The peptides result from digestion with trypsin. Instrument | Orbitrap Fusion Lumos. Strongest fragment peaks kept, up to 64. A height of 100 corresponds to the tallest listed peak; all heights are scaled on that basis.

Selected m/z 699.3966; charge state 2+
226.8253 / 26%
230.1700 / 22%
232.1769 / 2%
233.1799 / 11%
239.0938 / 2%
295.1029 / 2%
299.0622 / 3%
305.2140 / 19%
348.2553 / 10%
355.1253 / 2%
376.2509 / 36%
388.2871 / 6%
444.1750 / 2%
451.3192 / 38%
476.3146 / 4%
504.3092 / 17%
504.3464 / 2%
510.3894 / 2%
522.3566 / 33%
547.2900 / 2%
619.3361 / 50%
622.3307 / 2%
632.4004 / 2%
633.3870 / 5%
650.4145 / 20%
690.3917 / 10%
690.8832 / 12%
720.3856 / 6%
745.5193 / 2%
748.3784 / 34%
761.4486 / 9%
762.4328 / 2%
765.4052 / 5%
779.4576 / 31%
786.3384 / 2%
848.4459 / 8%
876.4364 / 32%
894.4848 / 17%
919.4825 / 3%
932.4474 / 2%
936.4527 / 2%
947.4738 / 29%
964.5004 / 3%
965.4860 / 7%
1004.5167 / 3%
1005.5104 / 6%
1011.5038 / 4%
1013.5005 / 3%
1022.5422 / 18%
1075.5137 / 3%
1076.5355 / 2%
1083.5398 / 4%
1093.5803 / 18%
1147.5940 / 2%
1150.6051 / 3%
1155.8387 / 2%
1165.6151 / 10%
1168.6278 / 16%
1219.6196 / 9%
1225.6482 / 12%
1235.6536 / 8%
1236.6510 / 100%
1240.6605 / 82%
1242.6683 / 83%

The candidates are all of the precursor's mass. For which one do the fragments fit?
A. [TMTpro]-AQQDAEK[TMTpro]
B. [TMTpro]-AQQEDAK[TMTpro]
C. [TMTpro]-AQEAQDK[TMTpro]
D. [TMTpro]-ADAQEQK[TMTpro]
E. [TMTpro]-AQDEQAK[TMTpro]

(E)

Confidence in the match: confident, 99%
Annotation: intact tag at 305.2140; a1 at 348.2553; b1 at 376.2509; internal DEQA at 444.1750; y1 at 451.3192; a2 at 476.3146; b2 at 504.3092; y2-H2O at 504.3464; y2 at 522.3566; b3 at 619.3361; y3-H2O at 632.4004; y3-NH3 at 633.3870; y3 at 650.4145; precursor-H2O++ at 690.3917; precursor-NH3++ at 690.8832; a4 at 720.3856; b4 at 748.3784; y4-H2O at 761.4486; y4-NH3 at 762.4328; y4 at 779.4576; a5 at 848.4459; b5 at 876.4364; y5 at 894.4848; a6 at 919.4825; b6 at 947.4738; y6-NH3 at 1005.5104; y6 at 1022.5422